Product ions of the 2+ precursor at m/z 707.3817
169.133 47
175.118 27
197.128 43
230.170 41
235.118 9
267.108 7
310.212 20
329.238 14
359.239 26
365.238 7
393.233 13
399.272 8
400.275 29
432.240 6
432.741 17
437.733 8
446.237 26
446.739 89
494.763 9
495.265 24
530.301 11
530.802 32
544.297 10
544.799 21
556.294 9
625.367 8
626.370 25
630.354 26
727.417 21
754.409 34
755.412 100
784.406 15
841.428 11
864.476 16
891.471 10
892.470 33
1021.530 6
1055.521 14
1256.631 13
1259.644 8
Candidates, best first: {"[+229.1629]-YYLN[+0.9840]GVDALR": "98%"}
PTMs: a TMT 6/10/11-plex tag on the N-terminus and deamidation on N4
Molecular formula: C62[13C]4H101N14[15N]O19
Error: -1.0 ppm
Residues the ladder does not order: L3-N4, V6-D7, A8-L9
Annotation: y1 = 175.12, whole tag = 230.17, y3 = 359.24, a1 = 365.24, b1 = 393.23, b2 = 556.29, y6 = 630.35, b4 = 784.41, b5 = 841.43, y9 = 1021.53, b7 = 1055.52

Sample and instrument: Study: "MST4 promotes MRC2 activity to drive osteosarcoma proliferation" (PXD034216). The sample was prepared from Homo sapiens. The sample: strain: SaOS-2; material: osteosarcoma cells; tmt mix: MST4 overexpression and empty vector control, three replicates each. Digestion enzyme: trypsin. These are HCD spectra acquired on Orbitrap Fusion.